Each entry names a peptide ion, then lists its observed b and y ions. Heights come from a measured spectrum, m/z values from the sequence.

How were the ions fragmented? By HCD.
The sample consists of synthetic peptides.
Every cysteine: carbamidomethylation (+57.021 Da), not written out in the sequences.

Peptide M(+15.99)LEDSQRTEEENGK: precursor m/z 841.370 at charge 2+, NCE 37
(1421.614, 29) y12
(1292.571, 29) y11
(1235.521, 9) b10
(1177.544, 32) y10
(962.454, 8) y8
(806.353, 9) y7
(767.853, 22) y13^2+
(711.311, 20) y12^2+
(705.305, 7) y6
(618.264, 4) b10^2+
(589.276, 30) y10^2+
(576.262, 20) y5
(447.220, 22) y4
(390.169, 28) b3
(318.177, 65) y3
(261.127, 49) b2
(204.134, 100) y2
(147.113, 37) y1

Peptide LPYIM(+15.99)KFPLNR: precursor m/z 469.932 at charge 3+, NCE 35
(1034.582, 2) y8
(921.497, 6) y7
(774.462, 13) y6
(647.852, 16) y10^2+
(646.367, 23) y5
(599.326, 11) y9^2+
(517.794, 12) y8^2+
(499.299, 100) y4
(461.252, 15) y7^2+
(402.246, 8) y3
(374.207, 10) b3
(323.687, 4) y5^2+
(289.162, 5) y2
(250.153, 18) y4^2+
(211.144, 16) b2
(175.119, 18) y1

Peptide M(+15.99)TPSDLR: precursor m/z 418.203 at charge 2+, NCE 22
(688.362, 7) y6
(587.315, 100) y5
(548.202, 2) b5
(490.262, 5) y4
(294.161, 14) y5^2+
(288.203, 29) y2
(249.090, 41) b2
(175.119, 2) y1

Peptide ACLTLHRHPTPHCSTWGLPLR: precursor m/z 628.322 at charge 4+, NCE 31
(1323.663, 3) y11
(1089.551, 9) y9
(1063.512, 2) b18^2+
(1006.970, 6) b17^2+
(989.510, 10) b8
(976.495, 3) y16^2+
(929.520, 22) y8
(907.965, 3) y15^2+
(885.420, 8) b15^2+
(852.451, 6) b7
(842.488, 23) y7
(829.915, 5) y14^2+
(813.748, 8) y20^3+
(791.380, 6) b13^2+
(761.385, 14) y13^2+
(760.404, 36) y19^3+
(741.441, 55) y6
(722.709, 18) y18^3+
(712.859, 3) y12^2+
(711.365, 46) b12^2+
(689.027, 4) y17^3+
(662.335, 20) y11^2+
(651.332, 8) y16^3+
(642.835, 2) b11^2+
(613.809, 3) y10^2+
(594.309, 8) b10^2+
(590.616, 5) b15^3+
(559.291, 3) b5
(556.933, 8) b14^3+
(555.361, 100) y5
(545.279, 3) y9^2+
(527.922, 14) b13^3+
(498.340, 15) y4
(495.259, 9) b8^2+
(474.579, 7) b12^3+
(446.207, 6) b4
(385.256, 57) y3
(371.224, 3) y6^2+
(345.159, 3) b3
(288.203, 4) y2
(249.674, 1) y4^2+
(232.075, 29) b2
(193.132, 8) y3^2+
(175.119, 24) y1